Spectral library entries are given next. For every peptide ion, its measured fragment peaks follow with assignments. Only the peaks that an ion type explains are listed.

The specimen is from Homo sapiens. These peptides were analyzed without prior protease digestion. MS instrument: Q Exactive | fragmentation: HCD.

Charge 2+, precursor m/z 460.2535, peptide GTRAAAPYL
132.102[58] "y1"
136.075[19] "imm Y"
233.128[21] "PY-CO internal"
261.123[11] "PY internal"
295.165[8] "y2"
313.174[81] "b7++"
392.218[12] "y3"
457.251[9] "b5"
500.294[23] "a6"
528.288[100] "b6"
760.410[37] "a8"
788.404[47] "b8"
Confidence in the match: 99%